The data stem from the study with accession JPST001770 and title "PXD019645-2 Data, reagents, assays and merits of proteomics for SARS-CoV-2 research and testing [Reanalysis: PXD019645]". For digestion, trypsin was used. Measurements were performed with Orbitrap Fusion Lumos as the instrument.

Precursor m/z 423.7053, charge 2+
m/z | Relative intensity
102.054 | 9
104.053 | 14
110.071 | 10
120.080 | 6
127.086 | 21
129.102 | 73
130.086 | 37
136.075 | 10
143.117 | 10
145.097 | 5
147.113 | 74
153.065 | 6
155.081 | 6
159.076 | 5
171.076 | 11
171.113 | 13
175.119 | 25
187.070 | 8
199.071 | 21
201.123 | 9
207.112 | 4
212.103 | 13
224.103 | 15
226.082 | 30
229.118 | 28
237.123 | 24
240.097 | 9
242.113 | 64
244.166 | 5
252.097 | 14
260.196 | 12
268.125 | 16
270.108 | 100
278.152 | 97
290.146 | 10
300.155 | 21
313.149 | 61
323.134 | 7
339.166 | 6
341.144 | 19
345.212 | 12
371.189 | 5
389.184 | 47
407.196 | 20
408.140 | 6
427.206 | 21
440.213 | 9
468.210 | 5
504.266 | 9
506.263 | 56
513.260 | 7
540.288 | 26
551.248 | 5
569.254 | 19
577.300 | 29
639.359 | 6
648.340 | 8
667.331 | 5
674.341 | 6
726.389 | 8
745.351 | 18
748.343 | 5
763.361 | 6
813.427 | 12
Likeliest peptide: [Gln->pyro-Glu]-QQLSEMK (confidence 95%)
PTMs: cyclisation to pyroglutamate on the N-terminus
Chemical formula: C35H59N9O13S
Explained intensity: 33%
Backbone bonds with an ion: 4 of 6
Measured neutral mass: 845.396 Da
Order taken from the database: Q1-Q2, L3-S4
Fragment matches: y1 = 147.11, y2 = 278.15, y3 = 407.20, b2 = 240.10, b4 = 440.21, b5 = 569.25, y1-H2O = 129.10, y1-NH3 = 130.09, y3-H2O = 389.18, b5-H2O = 551.25, a2 = 212.10, imm(E) = 102.05, imm(M) = 104.05